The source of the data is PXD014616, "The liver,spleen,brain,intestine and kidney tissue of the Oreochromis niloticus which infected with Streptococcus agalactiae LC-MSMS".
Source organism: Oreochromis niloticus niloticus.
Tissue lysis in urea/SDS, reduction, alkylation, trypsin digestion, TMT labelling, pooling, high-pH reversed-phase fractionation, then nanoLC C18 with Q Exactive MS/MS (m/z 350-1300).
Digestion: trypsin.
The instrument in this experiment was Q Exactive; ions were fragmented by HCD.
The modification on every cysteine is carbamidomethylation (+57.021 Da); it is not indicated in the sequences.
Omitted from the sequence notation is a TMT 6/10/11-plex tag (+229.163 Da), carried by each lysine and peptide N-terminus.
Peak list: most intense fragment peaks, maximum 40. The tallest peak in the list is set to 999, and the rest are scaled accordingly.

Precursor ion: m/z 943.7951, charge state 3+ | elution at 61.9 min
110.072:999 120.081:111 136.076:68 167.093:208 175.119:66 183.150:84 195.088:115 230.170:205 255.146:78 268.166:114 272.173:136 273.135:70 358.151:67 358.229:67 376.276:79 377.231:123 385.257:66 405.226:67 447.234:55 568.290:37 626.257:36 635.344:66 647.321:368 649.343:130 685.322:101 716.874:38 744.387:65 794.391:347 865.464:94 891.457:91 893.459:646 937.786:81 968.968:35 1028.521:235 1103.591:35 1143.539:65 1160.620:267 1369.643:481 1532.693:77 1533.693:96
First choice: QSSDFVPLGHYPEDHFTEEIPR, almost certain
PTMs: only the fixed ones | Chemical formula: C125[13C]4H186N31[15N]O40 | Matched intensity: 92% | From protein: Arachidonate 12-lipoxygenase, 12R-type (LOC100706043, A0A669FCD5) | Organism: Oreochromis niloticus | Observed mass: 2828.363 Da
Fragment matches:
110.072: Imm-H
120.081: Imm-F
136.076: Imm-Y
167.093: int GH-CO
175.119: y(1)
195.088: int GH
230.170: whole tag
255.146: y(2)-NH3
268.166: int PLG
272.173: y(2)
358.151: int GHY
358.229: b(1)
385.257: y(3)
405.226: int PLGH
568.290: int PLGHY
626.257: int PEDHF
647.321: b(4)
649.343: b(10)^2
685.322: y(11)^2
744.387: y(6)
794.391: b(5)
865.464: a(6)
891.457: y(7)
893.459: b(6)
937.786: precursor-H2O^3
968.968: y(16)^2
1028.521: y(8)
1103.591: b(8)
1143.539: y(9)
1160.620: b(9)
1369.643: y(11)
1532.693: y(12)
1533.693: y(12) iso1